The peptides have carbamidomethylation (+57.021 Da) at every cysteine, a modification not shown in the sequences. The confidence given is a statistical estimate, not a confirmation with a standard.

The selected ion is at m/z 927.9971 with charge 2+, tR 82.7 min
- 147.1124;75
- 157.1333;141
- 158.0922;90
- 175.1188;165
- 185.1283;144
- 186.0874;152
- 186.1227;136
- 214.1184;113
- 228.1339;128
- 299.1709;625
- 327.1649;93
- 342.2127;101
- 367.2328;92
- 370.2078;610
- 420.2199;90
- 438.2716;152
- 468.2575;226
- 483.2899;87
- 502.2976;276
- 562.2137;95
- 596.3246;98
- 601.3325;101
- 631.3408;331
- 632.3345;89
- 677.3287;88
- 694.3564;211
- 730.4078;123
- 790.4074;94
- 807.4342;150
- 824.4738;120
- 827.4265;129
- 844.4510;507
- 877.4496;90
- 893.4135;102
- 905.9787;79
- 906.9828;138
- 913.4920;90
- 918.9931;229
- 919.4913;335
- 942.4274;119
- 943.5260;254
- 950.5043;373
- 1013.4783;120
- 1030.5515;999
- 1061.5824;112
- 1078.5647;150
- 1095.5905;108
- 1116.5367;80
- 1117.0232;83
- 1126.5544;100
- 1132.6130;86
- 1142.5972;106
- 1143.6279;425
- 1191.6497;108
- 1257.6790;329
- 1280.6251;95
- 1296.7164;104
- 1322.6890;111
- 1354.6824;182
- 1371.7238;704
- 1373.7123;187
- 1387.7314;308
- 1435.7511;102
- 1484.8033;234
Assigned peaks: [(147.1124, "y1 +K"), (502.2976, "y4 +NQI"), (631.3408, "y5 +E"), (730.4078, "y6 +V"), (844.4510, "y7 +N"), (943.5260, "y8 +V"), (1030.5515, "y9 +S"), (1143.6279, "y10 +L"), (1257.6790, "y11 +N"), (1371.7238, "y12 +N"), (1484.8033, "y13 +L"), (185.1283, "b2 +AL"), (299.1709, "b3 +N"), (370.2078, "b4 +A"), (483.2899, "b5 +L"), (827.4265, "y7-NH3"), (1354.6824, "y12-NH3"), (694.3564, "b7-NH3"), (807.4342, "b8-NH3"), (157.1333, "a2"), (342.2127, "a4"), (918.9931, "prec-NH3++"), (158.0922, "int. NA-CO"), (186.0874, "int. NA"), (186.1227, "int. VN-CO"), (214.1184, "int. VN"), (228.1339, "int. LN"), (919.4913, "prec-NH3++ isotope")]
Call: ALNALNNLSVNVENQIK via the M+1 peak
Estimated probability: 90%
Alternative assignments: none in contention
Mods: none | Elemental formula: C79H136N24O27 | Calculated mass: 1853.0007 Da | Share of listed intensity explained: 64% | Backbone bonds with an ion: 13 of 16 | Source protein: Armadillo repeat-containing protein 10 (ARMC10, Q8N2F6) | Residues: 158-174 | Protein's organism: Homo sapiens | Precursor neutral mass: 1853.980 Da (M+1 peak) | Stretches of unproven order: A1-L2, N14-I16

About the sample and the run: The sample originates from Homo sapiens. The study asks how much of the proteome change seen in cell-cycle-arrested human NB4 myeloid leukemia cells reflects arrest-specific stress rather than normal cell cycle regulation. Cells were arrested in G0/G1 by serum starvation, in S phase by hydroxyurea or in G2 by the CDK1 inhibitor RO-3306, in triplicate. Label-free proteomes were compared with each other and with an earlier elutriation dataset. Experimental condition: strain: NB4; material: cells; medium: RPMI-1640; method: label-free nanoLC-MS/MS, Q Exactive, Top10 HCD. Proteolysis was carried out with trypsin. MS2 fragmentation method: HCD.